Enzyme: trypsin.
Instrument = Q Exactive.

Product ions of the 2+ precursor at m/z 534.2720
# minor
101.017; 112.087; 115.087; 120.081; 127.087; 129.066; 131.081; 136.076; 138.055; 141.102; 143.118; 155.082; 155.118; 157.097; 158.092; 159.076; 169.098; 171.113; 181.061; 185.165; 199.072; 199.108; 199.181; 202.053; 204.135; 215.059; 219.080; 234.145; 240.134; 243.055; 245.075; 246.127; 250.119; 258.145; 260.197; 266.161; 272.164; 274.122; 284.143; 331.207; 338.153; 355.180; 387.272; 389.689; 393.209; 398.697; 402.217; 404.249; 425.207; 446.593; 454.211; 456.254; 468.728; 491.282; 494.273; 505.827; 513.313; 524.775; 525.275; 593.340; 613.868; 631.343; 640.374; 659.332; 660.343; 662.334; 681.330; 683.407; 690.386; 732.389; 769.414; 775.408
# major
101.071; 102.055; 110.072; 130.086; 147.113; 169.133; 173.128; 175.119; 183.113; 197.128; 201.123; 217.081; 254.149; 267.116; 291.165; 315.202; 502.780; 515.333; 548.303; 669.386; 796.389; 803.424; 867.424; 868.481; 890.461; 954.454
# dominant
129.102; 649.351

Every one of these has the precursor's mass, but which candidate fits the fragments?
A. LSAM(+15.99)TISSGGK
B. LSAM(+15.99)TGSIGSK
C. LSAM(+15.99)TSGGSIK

LSAM(+15.99)TGSIGSK, candidate B. Count of matched b and y ions: 10 for A, 13 for B and 11 for C.

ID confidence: 0.99
Annotated peaks: 129.10 is y1-H2O, 649.35 is y7, 147.11 is y1, 173.13 is a2, 130.09 is y1-NH3, 201.12 is b2, 954.45 is y10, 291.17 is y3, 548.30 is y6, 183.11 is b2-H2O, 254.15 is b3-H2O, 796.39 is y8, 867.42 is y9, 890.46 is y10-CH4SO, 803.42 is y9-CH4SO, 732.39 is y8-CH4SO, 389.69 is y8-H2O²⁺, 234.15 is y2, 631.34 is y7-H2O, 425.21 is y9-H2O²⁺, 272.16 is b3, 398.70 is y8²⁺, 240.13 is int. GSI-H2O, 404.25 is y4, 491.28 is y5, 258.15 is int. GSI, 468.73 is y10-H2O²⁺